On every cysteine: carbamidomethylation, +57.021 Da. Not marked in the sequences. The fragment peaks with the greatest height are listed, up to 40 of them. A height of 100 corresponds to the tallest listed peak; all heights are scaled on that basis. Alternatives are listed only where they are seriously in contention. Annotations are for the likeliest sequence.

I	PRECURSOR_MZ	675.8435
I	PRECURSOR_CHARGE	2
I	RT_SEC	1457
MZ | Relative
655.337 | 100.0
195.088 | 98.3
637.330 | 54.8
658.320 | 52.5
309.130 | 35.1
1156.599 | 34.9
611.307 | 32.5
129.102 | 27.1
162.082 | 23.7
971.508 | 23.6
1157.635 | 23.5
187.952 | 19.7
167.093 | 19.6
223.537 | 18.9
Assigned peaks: 971.508 y(8), 1156.599 y(10), 195.088 b(2), 309.130 b(3), 129.102 y(1)-H2O, 167.093 a(2)
Peptide call: GHNAYGYIKAEK (90%)
Modified residues: none; Calculated mass: 1349.6728 Da; Backbone bonds with an ion: 3 of 11; Organism: Bacillus atrophaeus; Order not shown by the fragments: G1-H2, Y5-K12

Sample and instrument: The sample under study is from Bacillus atrophaeus ATCC 9372. Shotgun proteomics was used to catalogue the proteome of Bacillus atrophaeus spores, a biological indicator used to test decontamination procedures. Four spore protein samples were analysed. Recorded for this sample: strain: ATCC 9372; material: spores; extract: SDS-PAGE single band, trypsin digest. For digestion, trypsin was used. Acquisition instrument: Q Exactive HF.